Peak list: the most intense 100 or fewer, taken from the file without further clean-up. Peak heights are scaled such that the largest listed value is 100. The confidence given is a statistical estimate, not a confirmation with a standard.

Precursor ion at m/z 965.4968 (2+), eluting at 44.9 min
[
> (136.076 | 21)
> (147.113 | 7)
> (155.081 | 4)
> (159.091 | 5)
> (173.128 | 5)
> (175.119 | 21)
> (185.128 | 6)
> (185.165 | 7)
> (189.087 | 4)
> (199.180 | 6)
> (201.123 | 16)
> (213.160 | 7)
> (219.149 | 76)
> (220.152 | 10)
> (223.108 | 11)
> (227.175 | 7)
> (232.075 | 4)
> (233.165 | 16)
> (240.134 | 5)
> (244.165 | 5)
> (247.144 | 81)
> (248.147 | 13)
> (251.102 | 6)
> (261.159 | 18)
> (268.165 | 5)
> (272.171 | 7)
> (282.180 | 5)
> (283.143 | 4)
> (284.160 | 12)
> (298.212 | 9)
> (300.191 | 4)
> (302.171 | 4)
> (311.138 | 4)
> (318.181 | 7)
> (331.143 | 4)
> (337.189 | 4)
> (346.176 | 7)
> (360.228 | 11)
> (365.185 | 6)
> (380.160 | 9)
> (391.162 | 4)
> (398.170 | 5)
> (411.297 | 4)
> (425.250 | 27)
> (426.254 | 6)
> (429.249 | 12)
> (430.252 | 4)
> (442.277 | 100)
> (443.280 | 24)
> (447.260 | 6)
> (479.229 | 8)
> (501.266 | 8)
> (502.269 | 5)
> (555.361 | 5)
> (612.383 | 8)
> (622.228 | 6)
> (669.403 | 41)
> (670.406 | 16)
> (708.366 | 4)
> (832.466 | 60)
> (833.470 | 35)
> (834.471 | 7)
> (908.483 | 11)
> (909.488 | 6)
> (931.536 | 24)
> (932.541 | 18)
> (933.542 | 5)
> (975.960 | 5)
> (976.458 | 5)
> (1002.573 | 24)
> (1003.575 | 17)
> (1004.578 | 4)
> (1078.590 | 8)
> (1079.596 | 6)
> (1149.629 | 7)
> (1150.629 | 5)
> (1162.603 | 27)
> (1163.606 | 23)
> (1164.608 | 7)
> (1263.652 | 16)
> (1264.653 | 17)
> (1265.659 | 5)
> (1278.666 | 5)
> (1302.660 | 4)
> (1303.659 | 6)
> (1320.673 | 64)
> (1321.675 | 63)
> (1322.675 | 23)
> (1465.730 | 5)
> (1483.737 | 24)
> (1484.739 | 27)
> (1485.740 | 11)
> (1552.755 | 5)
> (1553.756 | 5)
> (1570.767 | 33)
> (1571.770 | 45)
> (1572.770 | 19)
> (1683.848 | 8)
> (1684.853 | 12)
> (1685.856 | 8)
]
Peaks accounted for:
175.119,y1 +R
442.277,y4 +PGL
555.361,y5 +I
612.383,y6 +G
669.403,y7 +G
832.466,y8 +Y
931.536,y9 +V
1002.573,y10 +A
1162.603,y11 +C(+57.02)
1263.652,y12 +T
1320.673,y13 +G
1483.737,y14 +Y
1570.767,y15 +S
1683.848,y16 +I
247.144,b2 +FV
360.228,b3 +I
447.260,b4 +S
425.250,y4-NH3
1302.660,y13-H2O
1465.730,y14-H2O
1552.755,y15-H2O
429.249,b4-H2O
219.149,a2
155.081,PG internal
173.128,IS-CO internal
185.165,VI-CO internal
201.123,IS internal
213.160,VI internal
223.108,SY-CO internal
232.075,C(+57.02)A internal
251.102,SY internal
268.165,GIP internal
282.180,VIS-H2O internal
300.191,VIS internal
331.143,C(+57.02)AV internal
136.076,Y immonium
220.152,a2 M+1
248.147,b2 M+1
426.254,y4-NH3 M+1
430.252,b4-H2O M+1
443.280,y4 M+1
670.406,y7 M+1
833.470,y8 M+1
834.471,y8 M+2
932.541,y9 M+1
933.542,y9 M+2
1003.575,y10 M+1
1004.578,y10 M+2
1163.606,y11 M+1
1164.608,y11 M+2
1264.653,y12 M+1
1265.659,y12 M+2
1303.659,y13-H2O M+1
1321.675,y13 M+1
1322.675,y13 M+2
1484.739,y14 M+1
1485.740,y14 M+2
1553.756,y15-H2O M+1
1571.770,y15 M+1
1572.770,y15 M+2
1684.853,y16 M+1
1685.856,y16 M+2
Call: FVISYGTC(+57.02)AVYGGIPGLR
Confidence: 99%
Close rivals: none in contention
Mods: carbamidomethylation on C8
Matched intensity: 83%
Bond coverage: 14 of 17
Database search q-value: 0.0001
Organism: Methanothermobacter thermautotrophicus
Stretches of unproven order: F1-V2, P15-L17

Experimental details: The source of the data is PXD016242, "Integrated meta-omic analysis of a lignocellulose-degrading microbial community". Conditions of this sample: organism: SEM1b microbial consortium (Ruminiclostridium thermocellum, Coprothermobacter proteolyticus, Methanothermobacter thermautotrophicus and others); material: cells from culture; medium: spruce cellulose medium; time: 13 h. The proteins were cleaved with trypsin. Recorded with HCD fragmentation (instrument: Q Exactive).